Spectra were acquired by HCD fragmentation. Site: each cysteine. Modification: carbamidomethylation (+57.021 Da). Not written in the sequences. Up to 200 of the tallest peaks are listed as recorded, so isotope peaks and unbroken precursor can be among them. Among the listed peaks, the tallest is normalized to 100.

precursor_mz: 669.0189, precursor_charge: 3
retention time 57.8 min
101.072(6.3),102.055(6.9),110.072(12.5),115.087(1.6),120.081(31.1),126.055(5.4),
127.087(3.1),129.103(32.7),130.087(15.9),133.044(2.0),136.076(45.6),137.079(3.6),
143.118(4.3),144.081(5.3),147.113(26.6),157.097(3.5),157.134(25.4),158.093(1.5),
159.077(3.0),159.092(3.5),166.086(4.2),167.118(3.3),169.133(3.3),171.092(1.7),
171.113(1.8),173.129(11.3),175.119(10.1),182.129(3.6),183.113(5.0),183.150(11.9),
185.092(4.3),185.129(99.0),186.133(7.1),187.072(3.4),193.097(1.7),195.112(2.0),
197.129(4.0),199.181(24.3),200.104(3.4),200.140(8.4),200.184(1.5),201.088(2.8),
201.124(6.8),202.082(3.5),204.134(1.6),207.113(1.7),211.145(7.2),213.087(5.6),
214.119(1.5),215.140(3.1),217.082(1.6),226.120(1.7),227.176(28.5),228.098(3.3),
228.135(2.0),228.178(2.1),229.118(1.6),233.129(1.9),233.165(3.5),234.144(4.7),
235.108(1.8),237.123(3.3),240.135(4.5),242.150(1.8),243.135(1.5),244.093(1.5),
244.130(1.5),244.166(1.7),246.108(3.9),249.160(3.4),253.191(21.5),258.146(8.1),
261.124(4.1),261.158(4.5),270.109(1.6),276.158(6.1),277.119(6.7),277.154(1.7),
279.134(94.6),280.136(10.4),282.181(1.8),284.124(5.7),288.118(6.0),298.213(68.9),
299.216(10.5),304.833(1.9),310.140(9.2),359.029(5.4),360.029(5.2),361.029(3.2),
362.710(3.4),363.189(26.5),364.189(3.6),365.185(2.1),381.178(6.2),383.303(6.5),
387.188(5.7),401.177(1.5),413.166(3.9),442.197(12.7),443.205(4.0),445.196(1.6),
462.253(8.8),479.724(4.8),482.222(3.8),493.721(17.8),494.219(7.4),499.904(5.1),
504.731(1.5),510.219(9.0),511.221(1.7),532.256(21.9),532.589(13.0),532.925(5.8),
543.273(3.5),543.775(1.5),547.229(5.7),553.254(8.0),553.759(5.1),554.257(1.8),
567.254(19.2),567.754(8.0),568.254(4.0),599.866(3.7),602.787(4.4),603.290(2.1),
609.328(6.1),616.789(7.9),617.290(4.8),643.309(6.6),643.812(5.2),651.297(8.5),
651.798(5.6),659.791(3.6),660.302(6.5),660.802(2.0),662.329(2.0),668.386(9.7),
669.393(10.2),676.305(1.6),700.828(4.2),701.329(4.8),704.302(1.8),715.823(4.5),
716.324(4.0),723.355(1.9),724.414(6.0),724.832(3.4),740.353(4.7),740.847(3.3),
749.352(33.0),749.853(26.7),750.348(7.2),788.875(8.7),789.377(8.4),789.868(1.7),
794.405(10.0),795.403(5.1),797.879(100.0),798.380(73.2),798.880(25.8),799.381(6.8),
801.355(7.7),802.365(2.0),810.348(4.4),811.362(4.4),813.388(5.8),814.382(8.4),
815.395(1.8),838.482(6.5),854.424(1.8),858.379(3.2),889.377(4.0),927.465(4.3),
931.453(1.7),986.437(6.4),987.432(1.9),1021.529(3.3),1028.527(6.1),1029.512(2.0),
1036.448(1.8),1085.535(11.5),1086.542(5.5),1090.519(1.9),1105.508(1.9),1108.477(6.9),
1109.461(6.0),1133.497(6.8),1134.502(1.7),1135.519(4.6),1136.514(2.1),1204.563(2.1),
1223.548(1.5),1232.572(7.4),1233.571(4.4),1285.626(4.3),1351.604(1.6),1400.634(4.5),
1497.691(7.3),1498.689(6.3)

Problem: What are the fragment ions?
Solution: 797.879 (y15 2+), 185.129 (b2), 798.380 (y15 2+ iso1), 298.213 (b3), 749.352 (y14 2+), 129.103 (y1-H2O), 120.081 (imm F), 227.176 (LL internal), 749.853 (y14 2+ iso1), 147.113 (y1), 363.189 (y3), 798.880 (y15 2+ iso2), 157.134 (a2), 199.181 (LL-CO internal), 130.087 (y1-NH3), 110.072 (imm H), 183.150 (LP-CO internal), 1085.535 (y10), 299.216 (b3 iso1), 794.405 (y7), 310.140 (PPD internal), 510.219 (PPDAE internal), 462.253 (y4), 788.875 (y15-H2O 2+), 789.377 (y15-H2O 2+ iso1), 258.146 (y2-H2O), 1497.691 (y14), 211.145 (LP internal), 750.348 (y14 2+ iso2), 186.133 (b2 iso1), 102.055 (imm E), 799.381 (y15 2+ iso3), 643.309 (y12 2+), 101.072 (imm Q), 1498.689 (y14 iso1), 381.178 (PPDA internal), 609.328 (y5), 276.158 (y2), 1028.527 (y9), 284.124 (PDA internal), 213.087 (PD internal), 1086.542 (y10 iso1), 643.812 (y12 2+ iso1), 795.403 (y7 iso1), 701.329 (y13 2+ iso1), 740.353 (y14-H2O 2+), 1400.634 (y13), 1285.626 (y12), 185.092 (PD-CO internal), 700.828 (y13 2+), 413.166 (PDAE internal), 364.189 (y3 iso1), 543.273 (y10 2+), 187.072 (DA internal), 167.118 (b2-H2O), 159.077 (DA-CO internal), 201.088 (AE internal), 228.178 (LL internal iso1), 195.112 (PP internal), 854.424 (y16 2+), 511.221 (PPDAE internal iso1), 931.453 (y8), 217.082 (SE internal), 543.775 (y10 2+ iso1), 200.184 (LL-CO internal iso1)

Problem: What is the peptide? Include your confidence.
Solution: LALLPPDAEGPHGQFVSEK (99%)

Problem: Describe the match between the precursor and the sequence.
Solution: Theory gives m/z 669.0178; the error is then +1.6 ppm.

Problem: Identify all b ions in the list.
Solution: b2 and b3.

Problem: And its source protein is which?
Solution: Carbonyl reductase [NADPH] 1 (CBR1, P16152), residues 254 to 272.

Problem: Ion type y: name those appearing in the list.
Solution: y1, y2, y3, y4, y5, y7, y8, y9, y10, y12, y13, y14, y15 and y16.